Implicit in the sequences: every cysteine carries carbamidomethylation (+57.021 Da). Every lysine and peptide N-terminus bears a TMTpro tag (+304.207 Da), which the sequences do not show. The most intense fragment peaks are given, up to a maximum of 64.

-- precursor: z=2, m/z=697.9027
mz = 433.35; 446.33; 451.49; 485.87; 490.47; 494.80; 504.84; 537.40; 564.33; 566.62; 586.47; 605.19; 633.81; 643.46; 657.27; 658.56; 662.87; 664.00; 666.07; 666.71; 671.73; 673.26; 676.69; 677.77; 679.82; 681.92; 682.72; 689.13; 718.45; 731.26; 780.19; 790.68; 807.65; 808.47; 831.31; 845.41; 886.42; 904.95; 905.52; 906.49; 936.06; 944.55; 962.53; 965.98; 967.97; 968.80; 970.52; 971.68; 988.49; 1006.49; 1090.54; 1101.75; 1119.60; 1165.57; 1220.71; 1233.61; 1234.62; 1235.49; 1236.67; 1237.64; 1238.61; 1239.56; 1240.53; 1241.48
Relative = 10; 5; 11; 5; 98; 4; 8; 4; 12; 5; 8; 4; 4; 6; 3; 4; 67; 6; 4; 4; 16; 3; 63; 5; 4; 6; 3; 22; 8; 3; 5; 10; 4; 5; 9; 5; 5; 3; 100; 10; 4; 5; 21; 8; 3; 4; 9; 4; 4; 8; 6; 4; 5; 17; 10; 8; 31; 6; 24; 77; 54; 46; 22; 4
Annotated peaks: 433.35 b1+, 490.47 y4+, 564.33 b2+, 689.13 parent-H2O++, 718.45 y6+, 790.68 b4+, 831.31 y7+, 905.52 b5+, 906.49 b5+ isotope, 944.55 y8-H2O+, 962.53 y8+, 988.49 b6-H2O+, 1006.49 b6+, 1119.60 b7+, 1220.71 b8+
Suggested sequence: QMLLDTLTR (confident, 99%)
Modifications: only the fixed ones
Monoisotopic mass: 1393.7924 Da
Precursor mass error: -1.1 ppm
Intensity explained: 35%
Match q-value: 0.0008
Taxon: Mus musculus
Neutral mass: 1393.791 Da
Specificity: one end was not made by the enzyme
Residues whose order the peaks leave open: none

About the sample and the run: Sample species: Mus musculus. For digestion, trypsin was used. Instrument used: Orbitrap Eclipse. Fragmentation used: CID. MS2 resolution: low (0.5 m/z tolerance).